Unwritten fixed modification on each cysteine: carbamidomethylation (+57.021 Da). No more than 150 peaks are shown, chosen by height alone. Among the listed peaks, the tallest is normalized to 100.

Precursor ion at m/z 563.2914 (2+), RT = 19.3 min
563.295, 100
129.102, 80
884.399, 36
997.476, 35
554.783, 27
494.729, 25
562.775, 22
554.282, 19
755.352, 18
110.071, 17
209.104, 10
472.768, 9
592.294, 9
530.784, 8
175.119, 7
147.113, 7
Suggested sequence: KIEYTTNEK
Estimated confidence: confident
Modified residues: none | Molecular formula: C49H80N12O18 | Precursor error: -2.8 ppm | Explained intensity: 77% | Bond coverage: 5 of 8 | Source protein: Myosin-D (Q9XYF6) | Protein positions: 517-525 | Neutral mass: 1124.568 Da
Ions assigned: 129.102 is y1-H2O | 147.113 is y1 | 554.282 is precursor-H2O++ | 554.783 is precursor-NH3++ | 563.295 is precursor++ | 592.294 is y5 | 755.352 is y6 | 884.399 is y7 | 997.476 is y8

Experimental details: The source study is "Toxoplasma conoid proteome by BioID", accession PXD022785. The sample was obtained from Toxoplasma gondii RH. About 2 billion tachyzoites given 150 µM biotin for 24 h, lysed in RIPA, streptavidin magnetic bead enrichment, on-bead trypsin digestion, C18 desalting; nano-UPLC C18 30-min gradient, Q Exactive DDA top-20 HCD, positive mode. Cleavage enzyme: trypsin. Instrument: Q Exactive.